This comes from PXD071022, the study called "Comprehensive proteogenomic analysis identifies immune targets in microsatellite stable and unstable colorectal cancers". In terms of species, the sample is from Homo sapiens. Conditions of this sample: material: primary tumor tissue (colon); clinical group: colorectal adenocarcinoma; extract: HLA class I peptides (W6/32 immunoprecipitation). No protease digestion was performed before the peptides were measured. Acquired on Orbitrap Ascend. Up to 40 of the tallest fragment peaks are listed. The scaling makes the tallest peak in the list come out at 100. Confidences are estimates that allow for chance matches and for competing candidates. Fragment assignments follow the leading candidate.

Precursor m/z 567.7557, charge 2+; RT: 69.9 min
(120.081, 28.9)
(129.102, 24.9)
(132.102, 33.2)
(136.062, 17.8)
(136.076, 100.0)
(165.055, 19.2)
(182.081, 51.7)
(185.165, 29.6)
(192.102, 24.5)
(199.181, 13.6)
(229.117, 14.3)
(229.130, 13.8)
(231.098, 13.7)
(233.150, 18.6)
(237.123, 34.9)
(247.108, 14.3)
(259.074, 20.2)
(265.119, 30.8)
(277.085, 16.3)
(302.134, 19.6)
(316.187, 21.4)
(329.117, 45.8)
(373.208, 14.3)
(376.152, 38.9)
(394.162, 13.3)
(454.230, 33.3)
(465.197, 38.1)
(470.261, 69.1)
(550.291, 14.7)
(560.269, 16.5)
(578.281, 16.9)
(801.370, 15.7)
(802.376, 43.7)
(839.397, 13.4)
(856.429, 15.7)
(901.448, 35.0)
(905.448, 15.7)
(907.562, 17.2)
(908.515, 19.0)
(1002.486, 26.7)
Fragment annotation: Y immonium (136.076), y1 (182.081), y2 (329.117), b3-H2O (376.152), b4 (465.197), a2 (237.123), b2 (265.119), int TEA (302.134), b5 (578.281), b5-H2O (560.269), a5 (550.291), b2-H2O (247.108), b3 (394.162)
Suggested sequence: YTEAIVEM[Oxidation]Y, probability 99%
Calculated monoisotopic mass: 1133.4951 Da
Intensity explained: 41%
Organism: Homo sapiens